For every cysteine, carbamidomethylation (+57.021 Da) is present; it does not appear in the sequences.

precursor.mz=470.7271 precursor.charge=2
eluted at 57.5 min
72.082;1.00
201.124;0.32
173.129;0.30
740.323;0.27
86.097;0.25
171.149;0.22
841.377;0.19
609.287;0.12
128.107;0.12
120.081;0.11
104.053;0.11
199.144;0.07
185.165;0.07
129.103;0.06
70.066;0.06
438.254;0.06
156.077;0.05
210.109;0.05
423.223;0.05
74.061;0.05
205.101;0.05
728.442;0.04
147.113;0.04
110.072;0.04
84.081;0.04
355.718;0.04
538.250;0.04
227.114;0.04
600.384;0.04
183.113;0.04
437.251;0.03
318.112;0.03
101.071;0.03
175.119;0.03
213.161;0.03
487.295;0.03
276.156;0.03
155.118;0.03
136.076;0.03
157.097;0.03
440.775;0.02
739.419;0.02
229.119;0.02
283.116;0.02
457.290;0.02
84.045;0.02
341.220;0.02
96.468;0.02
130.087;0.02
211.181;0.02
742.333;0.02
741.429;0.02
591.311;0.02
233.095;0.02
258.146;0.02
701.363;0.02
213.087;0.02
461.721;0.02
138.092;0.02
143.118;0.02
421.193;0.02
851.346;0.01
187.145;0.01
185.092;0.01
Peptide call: VTMADFEK (confidence 99%)
Molecular formula: C41H65N9O14S | Monoisotopic mass: 939.4372 Da | Mass error: +2.6 ppm | Matched intensity: 63% | Observed mass: 939.440 Da | Stretches of unproven order: none
Assignments: imm(V) at 72.08, imm(T) at 74.06, imm(E-18) at 84.05, imm(K-17) at 84.08, imm(M) at 104.05, imm(F) at 120.08, y(1)-18 at 129.10, y(1)-17 at 130.09, y(1) at 147.11, a(2) at 173.13, b(2)-18 at 183.11, b(2) at 201.12, TM-28 internal at 205.10, TM internal at 233.10, y(2)-18 at 258.15, y(2) at 276.16, MAD internal at 318.11, y(7)(2+) at 421.19, y(3) at 423.22, p-18(2+) at 461.72, y(4) at 538.25, y(5) at 609.29, y(6) at 740.32, y(7) at 841.38

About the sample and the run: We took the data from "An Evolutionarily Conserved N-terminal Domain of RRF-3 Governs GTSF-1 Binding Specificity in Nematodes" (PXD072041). Species listed for the study: Caenorhabditis briggsae and Pristionchus pacificus. Conditions of this sample: material: whole animals (gravid adults); genotype: wild type; treatment: IgG control (rabbit IgG); time: adult; extract: immunoprecipitation. The protein sample was treated with trypsin for digestion. Setup: Q Exactive Plus, HCD.